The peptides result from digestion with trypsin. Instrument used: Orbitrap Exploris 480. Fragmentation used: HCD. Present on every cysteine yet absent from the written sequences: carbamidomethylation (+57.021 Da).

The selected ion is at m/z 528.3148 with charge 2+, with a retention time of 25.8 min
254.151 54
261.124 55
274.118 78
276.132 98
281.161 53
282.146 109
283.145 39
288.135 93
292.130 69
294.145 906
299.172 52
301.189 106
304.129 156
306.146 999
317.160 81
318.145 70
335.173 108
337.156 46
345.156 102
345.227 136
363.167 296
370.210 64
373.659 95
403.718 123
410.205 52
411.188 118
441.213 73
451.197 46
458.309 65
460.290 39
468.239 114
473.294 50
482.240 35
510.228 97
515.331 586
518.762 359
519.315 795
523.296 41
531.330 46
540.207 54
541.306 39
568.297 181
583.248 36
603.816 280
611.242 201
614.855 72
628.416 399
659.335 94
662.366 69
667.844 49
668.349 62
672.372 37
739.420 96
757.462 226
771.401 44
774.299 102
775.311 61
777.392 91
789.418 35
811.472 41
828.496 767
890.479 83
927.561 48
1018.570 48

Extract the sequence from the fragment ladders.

The precursor is at m/z 528.3148, its charge is 2+, and its neutral mass is 1054.615 Da.

The y ladder begins at 19.018 (water plus a proton) and is read from the C-terminus:
y 345.227: +326.209 = unidentified residues
y 458.309: +113.082 = L/I
y 515.331: +57.022 = G
y 628.416: +113.085 = L/I
y 757.462: +129.046 = E
y 828.496: +71.034 = A
y 927.561: +99.065 = V
Mass difference, last y ion to MH+: 128.06 = Q

Reading from the N-terminal end, the b series starts at a proton (1.007):
b 299.172: +298.165 = unidentified residues
b 541.306: +242.134 = perhaps E + L/I, or K + N (order unknown)

Together the steps give QVAELGL(326.209 Da), with each open stretch written as its mass. I and L are not distinguished.

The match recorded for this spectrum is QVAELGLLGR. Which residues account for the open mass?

LGR accounts for the 326.209 gap (calc. 326.207).
Whole peptide: calculated 1054.613 Da, measured 1054.615.

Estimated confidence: 99%
Fragment matches:
281.161  b(3)-H2O
282.146  b(3)-NH3
299.172  b(3)
345.227  y(3)
410.205  b(4)-H2O
411.188  b(4)-NH3
458.309  y(4)
515.331  y(5)
519.315  precursor-H2O++
523.296  b(5)-H2O
541.306  b(5)
628.416  y(6)
757.462  y(7)
811.472  y(8)-NH3
828.496  y(8)
927.561  y(9)